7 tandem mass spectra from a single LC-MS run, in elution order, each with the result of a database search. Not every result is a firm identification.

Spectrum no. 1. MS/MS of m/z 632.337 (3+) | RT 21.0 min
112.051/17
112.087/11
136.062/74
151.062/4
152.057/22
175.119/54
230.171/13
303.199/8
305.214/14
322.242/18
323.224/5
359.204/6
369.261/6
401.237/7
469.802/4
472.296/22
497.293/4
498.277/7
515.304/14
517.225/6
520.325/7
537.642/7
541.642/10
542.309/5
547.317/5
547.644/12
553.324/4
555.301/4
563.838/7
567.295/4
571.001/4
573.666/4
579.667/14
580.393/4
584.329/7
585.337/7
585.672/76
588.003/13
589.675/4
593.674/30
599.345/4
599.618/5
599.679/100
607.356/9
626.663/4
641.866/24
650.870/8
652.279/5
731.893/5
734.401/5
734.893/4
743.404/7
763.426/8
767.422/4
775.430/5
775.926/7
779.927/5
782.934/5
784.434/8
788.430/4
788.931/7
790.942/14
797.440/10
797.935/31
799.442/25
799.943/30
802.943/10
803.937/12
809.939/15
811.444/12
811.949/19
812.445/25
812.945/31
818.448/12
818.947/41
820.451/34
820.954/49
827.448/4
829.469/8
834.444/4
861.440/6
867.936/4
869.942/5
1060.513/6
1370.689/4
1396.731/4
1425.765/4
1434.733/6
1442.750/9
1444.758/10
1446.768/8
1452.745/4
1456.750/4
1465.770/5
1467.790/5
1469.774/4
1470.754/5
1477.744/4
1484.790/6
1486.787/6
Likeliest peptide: [TMTpro]-K[TMTpro]GGSTSSS[Phospho]PSRR, probability 98%
Share of listed intensity explained: 28%
Bond coverage: 8 of 11
Neutral mass: 1893.989 Da
Annotated peaks:
175.119,y1
515.304,y4
369.261,b1++
469.802,b4++
520.325,b5++
563.838,b6++
607.356,b7++
1477.744,b9
497.293,y4-H2O
498.277,y4-NH3
584.329,y5-H3PO4
1060.513,y11-H3PO4
641.866,b8-H3PO4++
811.949,b11-H3PO4++
599.679,prec-H3PO4+++
626.663,prec-NH3+++
112.087,Imm-R-NH3
305.214,cleaved tag
812.445,b11-H3PO4++ 13C
812.945,b11-H3PO4++ 13C2

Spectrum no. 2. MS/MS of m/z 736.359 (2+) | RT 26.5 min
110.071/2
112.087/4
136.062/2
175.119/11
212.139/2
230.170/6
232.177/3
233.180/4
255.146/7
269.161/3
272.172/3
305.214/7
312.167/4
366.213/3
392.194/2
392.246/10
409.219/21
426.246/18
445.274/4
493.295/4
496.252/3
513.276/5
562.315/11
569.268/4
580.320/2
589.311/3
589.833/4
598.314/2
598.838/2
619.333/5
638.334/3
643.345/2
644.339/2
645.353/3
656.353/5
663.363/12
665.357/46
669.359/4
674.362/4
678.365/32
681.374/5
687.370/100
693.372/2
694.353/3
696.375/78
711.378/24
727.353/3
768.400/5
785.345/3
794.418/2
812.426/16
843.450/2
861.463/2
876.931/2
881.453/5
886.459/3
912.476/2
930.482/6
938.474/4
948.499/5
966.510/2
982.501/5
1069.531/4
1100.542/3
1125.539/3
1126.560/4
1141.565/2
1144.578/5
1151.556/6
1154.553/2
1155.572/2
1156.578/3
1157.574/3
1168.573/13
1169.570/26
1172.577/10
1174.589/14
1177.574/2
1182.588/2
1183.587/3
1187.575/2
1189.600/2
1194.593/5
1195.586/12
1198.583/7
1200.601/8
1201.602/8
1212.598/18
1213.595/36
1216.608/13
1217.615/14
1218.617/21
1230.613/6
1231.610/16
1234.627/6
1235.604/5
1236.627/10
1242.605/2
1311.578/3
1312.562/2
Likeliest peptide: [TMTpro]-STS[Phospho]TPTSPGPR, probability 80%; [TMTpro]-STST[Phospho]PTSPGPR, probability 20%
Same sequence; the site is what is uncertain.
Neutral mass: 1470.703 Da
Annotated peaks (best match):
175.119,y1
272.172,y2
426.246,y4
513.276,y5
711.378,y7
812.426,y8
392.246,b1
493.295,b2
255.146,y2-NH3
312.167,y3-NH3
409.219,y4-NH3
496.252,y5-NH3
693.372,y7-H2O
694.353,y7-NH3
794.418,y8-H2O
881.453,y9-H3PO4
982.501,y10-H3PO4
562.315,b3-H3PO4
663.363,b4-H3PO4
861.463,b6-H3PO4
948.499,b7-H3PO4
687.370,prec-H3PO4++
727.353,prec-H2O++
112.087,Imm-R-NH3
305.214,cleaved tag

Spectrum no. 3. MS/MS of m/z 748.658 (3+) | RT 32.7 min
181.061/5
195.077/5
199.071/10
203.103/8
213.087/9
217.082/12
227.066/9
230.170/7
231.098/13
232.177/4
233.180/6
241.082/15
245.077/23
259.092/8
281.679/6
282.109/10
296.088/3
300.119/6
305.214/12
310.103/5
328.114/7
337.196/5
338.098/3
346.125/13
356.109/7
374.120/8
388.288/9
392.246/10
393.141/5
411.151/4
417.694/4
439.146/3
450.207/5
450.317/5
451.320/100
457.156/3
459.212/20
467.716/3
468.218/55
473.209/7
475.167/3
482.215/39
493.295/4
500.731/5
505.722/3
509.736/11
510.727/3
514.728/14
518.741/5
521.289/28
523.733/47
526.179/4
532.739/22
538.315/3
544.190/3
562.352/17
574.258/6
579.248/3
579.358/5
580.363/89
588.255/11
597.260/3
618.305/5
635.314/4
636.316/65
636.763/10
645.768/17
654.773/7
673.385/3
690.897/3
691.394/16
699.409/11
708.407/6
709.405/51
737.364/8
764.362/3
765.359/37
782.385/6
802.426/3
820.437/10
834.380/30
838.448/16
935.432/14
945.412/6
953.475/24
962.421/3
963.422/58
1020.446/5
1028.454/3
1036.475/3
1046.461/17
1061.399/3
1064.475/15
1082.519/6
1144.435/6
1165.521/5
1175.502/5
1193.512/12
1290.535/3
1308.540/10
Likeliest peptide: [TMTpro]-SEDES[Phospho]ETEDEEEK[TMTpro], probability 99%
Share of listed intensity explained: 60%
Bond coverage: 11 of 12
Neutral mass: 2242.952 Da
Annotated peaks:
451.320,y1
580.363,y2
709.405,y3
838.448,y4
953.475,y5
1082.519,y6
392.246,b1
521.289,b2
636.316,b3
765.359,b4
1061.399,b6
562.352,y2-H2O
281.679,y2-H2O++
691.394,y3-H2O
820.437,y4-H2O
618.305,b3-H2O
834.380,b5-H3PO4
963.422,b6-H3PO4
1064.475,b7-H3PO4
1144.435,b7-H2O
1193.512,b8-H3PO4
1308.540,b9-H3PO4
493.295,a2
737.364,a4
203.103,internal ET-CO
213.087,internal ET-H2O
217.082,internal ED-CO
227.066,internal ED-H2O
231.098,internal ET
241.082,internal EE-H2O
245.077,internal ED
259.092,internal EE
328.114,internal TED-H2O
346.125,internal TED
356.109,internal EDE-H2O
374.120,internal EDE
475.167,internal ETED
305.214,cleaved tag

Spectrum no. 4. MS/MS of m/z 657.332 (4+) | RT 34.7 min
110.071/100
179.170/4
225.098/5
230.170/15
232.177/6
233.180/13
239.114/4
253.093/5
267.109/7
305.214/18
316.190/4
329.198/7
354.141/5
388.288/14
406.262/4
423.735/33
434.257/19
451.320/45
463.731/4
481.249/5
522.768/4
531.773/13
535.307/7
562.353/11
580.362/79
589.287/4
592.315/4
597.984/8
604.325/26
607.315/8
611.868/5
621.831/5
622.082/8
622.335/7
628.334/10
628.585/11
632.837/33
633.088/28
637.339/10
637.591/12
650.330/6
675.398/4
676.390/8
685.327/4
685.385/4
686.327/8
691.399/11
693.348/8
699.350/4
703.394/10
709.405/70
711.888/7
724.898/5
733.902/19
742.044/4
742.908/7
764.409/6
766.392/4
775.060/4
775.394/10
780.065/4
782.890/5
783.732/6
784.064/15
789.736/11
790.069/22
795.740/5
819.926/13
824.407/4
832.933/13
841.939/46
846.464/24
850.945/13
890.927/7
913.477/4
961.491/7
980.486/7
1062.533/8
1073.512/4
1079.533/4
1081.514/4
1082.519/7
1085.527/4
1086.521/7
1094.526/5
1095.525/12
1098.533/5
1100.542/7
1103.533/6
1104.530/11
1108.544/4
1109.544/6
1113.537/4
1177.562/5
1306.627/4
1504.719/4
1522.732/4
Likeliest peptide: [TMTpro]-ETSVS[Phospho]K[TMTpro]EDTDHEEK[TMTpro], probability 55%; [TMTpro]-ETS[Phospho]VSK[TMTpro]EDTDHEEK[TMTpro], probability 45%
Same sequence; the site is what is uncertain.
Neutral mass: 2625.299 Da
Annotated peaks (best match):
451.320,y1
580.362,y2
709.405,y3
846.464,y4
423.735,y4++
961.491,y5
481.249,y5++
1062.533,y6
531.773,y6++
1177.562,y7
589.287,y7++
434.257,b1
535.307,b2
622.335,b3
782.890,b8++
890.927,b10++
562.353,y2-H2O
691.399,y3-H2O
522.768,y6-H2O++
604.325,b3-H2O
703.394,b4-H2O
611.868,b6-H3PO4++
676.390,b7-H3PO4++
733.902,b8-H3PO4++
824.407,b9-H2O++
841.939,b10-H3PO4++
406.262,a1
632.837,prec-H3PO4++++
225.098,internal DH-CO
239.114,internal HE-CO
253.093,internal DH
267.109,internal HE
354.141,internal TDH
110.071,Imm-H
305.214,cleaved tag
633.088,prec-H3PO4++++ 13C

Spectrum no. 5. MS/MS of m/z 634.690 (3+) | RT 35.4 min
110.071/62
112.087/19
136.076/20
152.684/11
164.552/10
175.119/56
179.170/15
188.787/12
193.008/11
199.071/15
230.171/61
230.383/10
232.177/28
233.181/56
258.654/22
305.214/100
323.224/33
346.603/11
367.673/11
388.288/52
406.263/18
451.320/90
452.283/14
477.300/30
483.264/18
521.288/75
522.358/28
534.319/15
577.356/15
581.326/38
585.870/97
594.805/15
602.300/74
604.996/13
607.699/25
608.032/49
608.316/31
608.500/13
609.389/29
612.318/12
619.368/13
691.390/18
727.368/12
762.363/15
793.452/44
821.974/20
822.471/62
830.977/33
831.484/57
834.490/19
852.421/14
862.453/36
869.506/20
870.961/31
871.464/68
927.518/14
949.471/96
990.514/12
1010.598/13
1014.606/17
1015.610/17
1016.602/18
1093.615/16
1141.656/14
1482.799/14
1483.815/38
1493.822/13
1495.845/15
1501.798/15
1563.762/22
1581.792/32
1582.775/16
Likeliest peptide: [TMTpro]-TDK[TMTpro]PY[Phospho]SAK[TMTpro], probability 99%
Share of listed intensity explained: 24%
Bond coverage: 7 of 7
Neutral mass: 1901.048 Da
Annotated peaks:
451.320,y1
522.358,y2
609.389,y3
852.421,y4
949.471,y5
691.390,y6++
406.263,b1
521.288,b2
477.300,b3++
136.076,Imm-Y
305.214,cleaved tag

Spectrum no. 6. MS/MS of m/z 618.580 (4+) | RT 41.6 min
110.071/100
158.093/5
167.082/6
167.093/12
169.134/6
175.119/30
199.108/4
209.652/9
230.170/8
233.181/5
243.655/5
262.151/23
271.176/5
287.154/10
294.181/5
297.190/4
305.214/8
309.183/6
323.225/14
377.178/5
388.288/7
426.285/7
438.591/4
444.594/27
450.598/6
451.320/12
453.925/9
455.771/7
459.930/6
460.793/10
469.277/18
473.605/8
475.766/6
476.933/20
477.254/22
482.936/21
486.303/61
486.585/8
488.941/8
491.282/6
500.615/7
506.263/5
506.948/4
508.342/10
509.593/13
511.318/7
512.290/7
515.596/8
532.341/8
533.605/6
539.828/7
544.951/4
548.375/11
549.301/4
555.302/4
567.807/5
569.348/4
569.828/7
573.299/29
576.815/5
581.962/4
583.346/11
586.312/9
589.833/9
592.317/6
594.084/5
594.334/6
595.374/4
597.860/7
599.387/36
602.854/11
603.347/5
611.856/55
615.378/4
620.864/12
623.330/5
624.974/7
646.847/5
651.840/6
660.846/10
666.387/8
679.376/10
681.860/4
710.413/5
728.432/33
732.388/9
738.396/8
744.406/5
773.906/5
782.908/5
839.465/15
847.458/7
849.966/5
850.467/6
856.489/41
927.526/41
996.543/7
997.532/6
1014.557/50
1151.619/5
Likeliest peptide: [TMTpro]-K[TMTpro]NS[Phospho]TGSGHSAQELPTIR, probability 90%; [TMTpro]-K[TMTpro]NST[Phospho]GSGHSAQELPTIR, probability 5%
Same sequence; the site is what is uncertain.
Share of listed intensity explained: 53%
Bond coverage: 9 of 16
Neutral mass: 2470.291 Da
Annotated peaks (best match):
175.119,y1
486.303,y4
243.655,y4++
599.387,y5
728.432,y6
856.489,y7
927.526,y8
1014.557,y9
1151.619,y10
426.285,b2++
660.846,b7++
486.585,b8+++
515.596,b9+++
581.962,b11+++
624.974,b12+++
158.093,y1-NH3
271.176,y2-NH3
469.277,y4-NH3
710.413,y6-H2O
839.465,y7-NH3
996.543,y9-H2O
997.532,y9-NH3
460.793,b3-H3PO4++
511.318,b4-H3PO4++
539.828,b5-H3PO4++
583.346,b6-H3PO4++
623.330,b6-H2O++
611.856,b7-H3PO4++
651.840,b7-H2O++
594.084,prec-H3PO4++++
199.108,internal PT
110.071,Imm-H
305.214,cleaved tag
594.334,prec-H3PO4++++ 13C

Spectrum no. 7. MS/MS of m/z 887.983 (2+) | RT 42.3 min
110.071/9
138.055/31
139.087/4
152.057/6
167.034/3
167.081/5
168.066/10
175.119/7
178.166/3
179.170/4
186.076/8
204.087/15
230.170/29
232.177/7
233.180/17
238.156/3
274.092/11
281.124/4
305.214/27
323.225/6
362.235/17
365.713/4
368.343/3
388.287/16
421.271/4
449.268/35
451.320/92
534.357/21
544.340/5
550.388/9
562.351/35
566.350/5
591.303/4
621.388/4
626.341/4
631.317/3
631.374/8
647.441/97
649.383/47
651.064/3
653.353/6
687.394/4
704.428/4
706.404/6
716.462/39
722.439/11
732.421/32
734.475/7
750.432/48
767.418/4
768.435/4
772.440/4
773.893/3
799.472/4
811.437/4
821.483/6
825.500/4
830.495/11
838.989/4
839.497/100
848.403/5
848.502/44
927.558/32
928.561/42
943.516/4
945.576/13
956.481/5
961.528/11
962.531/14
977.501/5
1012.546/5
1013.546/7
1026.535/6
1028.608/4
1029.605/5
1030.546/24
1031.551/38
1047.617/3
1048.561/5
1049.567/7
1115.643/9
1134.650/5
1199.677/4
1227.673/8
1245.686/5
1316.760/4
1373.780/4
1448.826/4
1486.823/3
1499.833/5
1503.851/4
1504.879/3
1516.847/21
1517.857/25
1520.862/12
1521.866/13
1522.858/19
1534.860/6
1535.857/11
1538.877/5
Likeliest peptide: [TMTpro]-GSISTPNS[Phospho]PVK[TMTpro], probability 99%
Share of listed intensity explained: 45%
Bond coverage: 9 of 10
Neutral mass: 1773.951 Da
Annotated peaks:
451.320,y1
550.388,y2
647.441,y3
362.235,b1
449.268,b2
562.351,b3
649.383,b4
750.432,b5
961.528,b7
716.462,y4-H3PO4
927.558,y6-H3PO4
1028.608,y7-H3PO4
1115.643,y8-H3PO4
544.340,b3-H2O
631.374,b4-H2O
732.421,b5-H2O
943.516,b7-H2O
1030.546,b8-H3PO4
421.271,a2
534.357,a3
621.388,a4
722.439,a5
838.989,prec-H3PO4++
305.214,cleaved tag

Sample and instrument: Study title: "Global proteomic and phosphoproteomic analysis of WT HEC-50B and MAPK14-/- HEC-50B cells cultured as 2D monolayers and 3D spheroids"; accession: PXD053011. Sample organism: Homo sapiens. Sample details: strain: HEC-50B; material: cells; time: 12 days culture; extract: phosphopeptides (Fe-NTA enrichment); mixed conditions: wild type and MAPK14 knockout, 2D monolayer and 3D spheroid; fraction: 1. Digest: trypsin. The measurements used Orbitrap Exploris 480 as the mass spectrometer and HCD for fragmentation.